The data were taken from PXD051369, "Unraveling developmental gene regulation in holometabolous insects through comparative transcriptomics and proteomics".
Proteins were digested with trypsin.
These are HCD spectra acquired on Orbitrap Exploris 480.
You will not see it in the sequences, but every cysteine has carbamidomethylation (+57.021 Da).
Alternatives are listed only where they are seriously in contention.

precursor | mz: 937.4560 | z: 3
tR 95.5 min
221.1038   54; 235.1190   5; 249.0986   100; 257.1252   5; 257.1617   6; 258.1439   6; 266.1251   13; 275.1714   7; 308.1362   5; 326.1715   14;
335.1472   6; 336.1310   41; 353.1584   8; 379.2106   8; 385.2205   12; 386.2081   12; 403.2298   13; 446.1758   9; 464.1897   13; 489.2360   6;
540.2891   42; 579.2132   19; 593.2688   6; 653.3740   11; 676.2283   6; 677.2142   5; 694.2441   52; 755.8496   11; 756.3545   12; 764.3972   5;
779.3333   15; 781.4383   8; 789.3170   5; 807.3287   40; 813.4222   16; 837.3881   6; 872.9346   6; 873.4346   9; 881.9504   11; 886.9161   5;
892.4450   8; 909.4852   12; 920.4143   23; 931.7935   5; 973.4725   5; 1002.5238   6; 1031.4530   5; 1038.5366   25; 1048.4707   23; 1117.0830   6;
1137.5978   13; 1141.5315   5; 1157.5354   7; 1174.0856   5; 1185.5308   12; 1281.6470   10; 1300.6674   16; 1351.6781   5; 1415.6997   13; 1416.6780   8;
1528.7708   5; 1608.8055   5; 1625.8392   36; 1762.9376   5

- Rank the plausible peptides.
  {"[Gln->pyro-Glu]-QHSQDDIIQHPLDYVEQQIHQQK": 0.99}

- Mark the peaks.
  b2: 249.0986
a2: 221.1038
b6: 694.2441
y4: 540.2891
b3: 336.1310
b7: 807.3287
y13: 1625.8392
y8: 1038.5366
b8: 920.4143
b9: 1048.4707
b5: 579.2132
y13(2+): 813.4222
y10: 1300.6674
a7: 779.3333
int PLD: 326.1715
int QH: 266.1251
y9: 1137.5978
y3: 403.2298
y11: 1415.6997
b4: 464.1897
b10: 1185.5308
b13(2+) 13C: 756.3545
y3-H2O: 385.2205
y7: 909.4852
y3-NH3: 386.2081
y5: 653.3740
y14(2+): 881.9504
b13(2+): 755.8496
y21(2+): 1281.6470
y14-NH3(2+): 873.4346
b4-H2O: 446.1758
y6: 781.4383
int IQH: 379.2106
int HSQ: 353.1584
y2: 275.1714
a10: 1157.5354
y2-NH3: 258.1439
int PLDY: 489.2360
y16(2+): 1002.5238
y2-H2O: 257.1617
y14-H2O(2+): 872.9346
b10(2+): 593.2688
b14(2+): 837.3881
b6-H2O: 676.2283
int HSQ-H2O: 335.1472
b6-NH3: 677.2142
y12: 1528.7708
int QQ: 257.1252
y6-NH3: 764.3972
y19(2+): 1174.0856
a3: 308.1362
b9-NH3: 1031.4530
b15(2+): 886.9161
int HP: 235.1190
b7-H2O: 789.3170
y13-NH3: 1608.8055

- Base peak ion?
  What appears at m/z 249.0986 is b2, namely the first 2 residues (QH), charge 1+.

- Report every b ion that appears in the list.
  b2, b3, b4, b5, b6, b7, b8, b9, b10, b13, b14 and b15.